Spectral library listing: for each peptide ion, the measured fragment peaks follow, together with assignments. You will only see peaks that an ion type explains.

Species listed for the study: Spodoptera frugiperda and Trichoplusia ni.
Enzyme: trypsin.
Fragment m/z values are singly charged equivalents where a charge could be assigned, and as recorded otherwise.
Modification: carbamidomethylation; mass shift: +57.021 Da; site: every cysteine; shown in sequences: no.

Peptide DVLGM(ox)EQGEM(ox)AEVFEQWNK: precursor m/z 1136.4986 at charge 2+
120.081		18 <immonium F>
129.102		43 <y1-H2O>
147.113		27 <y1>
159.092		26 <immonium W>
187.108		61 <a2>
205.064		41 <GM(ox) internal>
215.103		67 <b2>
240.098		14 <EQ-H2O internal>
244.130		17 <y2-NH3>
258.109		20 <EQ internal>
261.156		86 <y2>
277.085		18 <M(ox)E internal>
277.118		16 <FE internal>
318.148		14 <LGM(ox) internal>
334.106		45 <GM(ox)E internal>
385.208		43 <b4>
430.211		13 <y3-NH3>
447.240		77 <y3>
462.163		18 <GM(ox)EQ internal>
504.247		16 <VFEQ internal>
557.287		14 <y4-H2O>
558.272		45 <y4-NH3>
686.321		19 <y5-H2O>
704.336		58 <y5>
851.404		100 <y6>
950.472		48 <y7>
1079.517		26 <y8>
1150.554		36 <y9>
1233.592		25 <y10-CH4SO>
1297.597		13 <y10>
1419.655		40 <y12-CH4SO>
1483.651		32 <y12>
Certainty: 99%